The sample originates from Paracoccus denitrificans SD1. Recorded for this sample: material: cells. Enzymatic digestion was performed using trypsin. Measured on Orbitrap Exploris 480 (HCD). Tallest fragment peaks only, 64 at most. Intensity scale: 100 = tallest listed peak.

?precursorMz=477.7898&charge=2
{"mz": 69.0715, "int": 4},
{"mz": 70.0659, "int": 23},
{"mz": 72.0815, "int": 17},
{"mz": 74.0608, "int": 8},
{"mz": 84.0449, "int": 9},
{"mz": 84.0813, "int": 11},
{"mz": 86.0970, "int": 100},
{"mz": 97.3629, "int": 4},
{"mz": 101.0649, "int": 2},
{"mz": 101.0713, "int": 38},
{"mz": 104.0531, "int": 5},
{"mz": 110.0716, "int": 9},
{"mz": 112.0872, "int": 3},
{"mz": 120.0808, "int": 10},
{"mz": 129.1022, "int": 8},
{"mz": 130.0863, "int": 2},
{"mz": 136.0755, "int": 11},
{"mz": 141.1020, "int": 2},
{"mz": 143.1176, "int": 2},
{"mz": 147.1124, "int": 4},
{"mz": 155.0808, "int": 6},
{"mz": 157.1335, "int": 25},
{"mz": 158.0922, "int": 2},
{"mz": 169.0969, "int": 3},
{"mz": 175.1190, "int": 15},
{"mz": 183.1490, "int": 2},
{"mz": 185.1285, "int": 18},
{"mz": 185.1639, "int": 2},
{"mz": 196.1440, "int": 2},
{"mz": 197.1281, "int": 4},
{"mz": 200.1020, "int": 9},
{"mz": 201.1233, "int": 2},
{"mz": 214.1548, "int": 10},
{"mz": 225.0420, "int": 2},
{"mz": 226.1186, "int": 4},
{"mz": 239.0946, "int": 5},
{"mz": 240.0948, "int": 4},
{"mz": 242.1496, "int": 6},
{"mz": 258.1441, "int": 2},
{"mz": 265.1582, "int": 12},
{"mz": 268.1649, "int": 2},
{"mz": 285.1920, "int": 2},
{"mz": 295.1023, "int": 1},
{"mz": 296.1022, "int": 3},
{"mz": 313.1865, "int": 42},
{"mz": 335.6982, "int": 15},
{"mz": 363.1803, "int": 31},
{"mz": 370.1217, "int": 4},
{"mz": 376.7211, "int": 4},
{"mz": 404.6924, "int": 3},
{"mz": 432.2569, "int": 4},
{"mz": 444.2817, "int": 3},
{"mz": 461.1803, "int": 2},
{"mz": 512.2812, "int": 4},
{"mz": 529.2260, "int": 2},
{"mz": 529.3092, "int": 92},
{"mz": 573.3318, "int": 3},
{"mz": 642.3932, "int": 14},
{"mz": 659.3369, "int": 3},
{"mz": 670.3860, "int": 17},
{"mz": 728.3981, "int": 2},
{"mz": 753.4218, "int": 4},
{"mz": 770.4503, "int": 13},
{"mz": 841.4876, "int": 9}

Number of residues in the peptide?
9 residues long.

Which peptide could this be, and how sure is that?
IAQIPGVTR
Estimated confidence: 99%

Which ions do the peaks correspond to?
imm. P 70.0659 | imm. V 72.0815 | imm. T 74.0608 | imm. Q-NH3 84.0449 | imm. L/I 86.0970 | imm. Q 101.0713 | imm. R-NH3 112.0872 | internal PG 155.0808 | a2 157.1335 | y1-NH3 158.0922 | y1 175.1190 | b2 185.1285 | internal AQ 200.1020 | internal VT 201.1233 | internal QI-CO 214.1548 | internal QI 242.1496 | internal GVT 258.1441 | y5²⁺ 265.1582 | internal IPG 268.1649 | a3 285.1920 | b3 313.1865 | y7-H2O²⁺ 376.7211 | y4 432.2569 | y5-NH3 512.2812 | y5 529.3092 | y6 642.3932 | y7-NH3 753.4218 | y7 770.4503 | y8 841.4876